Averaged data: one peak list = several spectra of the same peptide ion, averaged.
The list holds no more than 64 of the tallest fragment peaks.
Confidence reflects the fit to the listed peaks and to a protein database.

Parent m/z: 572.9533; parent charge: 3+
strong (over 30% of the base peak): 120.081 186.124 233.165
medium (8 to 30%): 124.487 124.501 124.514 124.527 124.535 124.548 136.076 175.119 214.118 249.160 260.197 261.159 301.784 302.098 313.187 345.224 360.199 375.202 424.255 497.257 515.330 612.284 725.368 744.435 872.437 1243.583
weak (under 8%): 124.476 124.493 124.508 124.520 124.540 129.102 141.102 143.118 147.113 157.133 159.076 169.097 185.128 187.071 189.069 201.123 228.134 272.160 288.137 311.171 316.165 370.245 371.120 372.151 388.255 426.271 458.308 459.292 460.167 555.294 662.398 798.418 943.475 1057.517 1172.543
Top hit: FINVADNAFLDHGQR (confidence 0.99)
Chemical formula: C76H113N23O23
Source protein: Peptidyl-prolyl cis-trans isomerase A (ppiA, P0AFL3)
Residues: 128-142
Residues whose order the peaks leave open: F1-I2, G13-Q14
Peak annotations: [(120.081, "Imm-F"), (159.076, "AD-CO internal"), (175.119, "y_1"), (186.124, "NV-CO internal"), (187.071, "AD internal"), (214.118, "NV internal"), (228.134, "IN internal"), (233.165, "a_2"), (261.159, "b_2"), (360.199, "y_3"), (372.151, "ADNA internal"), (375.202, "b_3"), (497.257, "y_4"), (612.284, "y_5"), (725.368, "y_6"), (872.437, "y_7"), (943.475, "y_8"), (1057.517, "y_9"), (1172.543, "y_10"), (1243.583, "y_11")]

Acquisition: Sampled organism(s): Escherichia coli. Precursor fragmentation: HCD.